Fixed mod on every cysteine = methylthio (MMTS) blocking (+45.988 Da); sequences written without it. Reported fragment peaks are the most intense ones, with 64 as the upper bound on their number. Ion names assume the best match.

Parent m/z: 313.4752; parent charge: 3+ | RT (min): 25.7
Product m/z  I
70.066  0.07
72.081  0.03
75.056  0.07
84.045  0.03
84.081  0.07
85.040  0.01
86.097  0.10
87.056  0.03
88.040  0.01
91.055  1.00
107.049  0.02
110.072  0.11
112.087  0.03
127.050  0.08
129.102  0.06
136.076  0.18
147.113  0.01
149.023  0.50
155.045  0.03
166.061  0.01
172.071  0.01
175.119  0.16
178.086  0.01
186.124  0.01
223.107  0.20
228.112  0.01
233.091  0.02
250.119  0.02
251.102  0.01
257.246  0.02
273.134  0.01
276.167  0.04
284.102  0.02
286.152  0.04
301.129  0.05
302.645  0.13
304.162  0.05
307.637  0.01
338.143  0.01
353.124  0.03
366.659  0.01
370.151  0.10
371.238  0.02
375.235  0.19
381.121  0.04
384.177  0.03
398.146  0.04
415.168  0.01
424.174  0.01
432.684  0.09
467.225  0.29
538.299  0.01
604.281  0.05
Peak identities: 175.119 y1 +R; 304.162 y2 +E; 467.225 y3 +Y; 604.281 y4 +H; 302.645 y4^2; 384.177 y5^2 +Y; 172.071 b2 +GN; 286.152 y2-H2O; 432.684 y6-NH3^2; 155.045 b2-NH3; 84.045 imm. E-H2O; 87.056 imm. N; 110.072 imm. H; 112.087 imm. R-NH3; 136.076 imm. Y
Possible sequences:
#1 GNYHYER 0.99
Precursor mass error: -0.5 ppm; Explained intensity: 30%; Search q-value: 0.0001; Protein: NADH-cytochrome b5 reductase 1 (CBR1, P38626); Location: 137-143; Species: Saccharomyces cerevisiae; Observed mass: 937.404 Da; Order not shown by the fragments: G1-N2

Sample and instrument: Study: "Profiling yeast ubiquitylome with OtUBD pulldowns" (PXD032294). Sample origin: Saccharomyces cerevisiae. Digestion: trypsin. The experiment used Q Exactive as its mass spectrometer.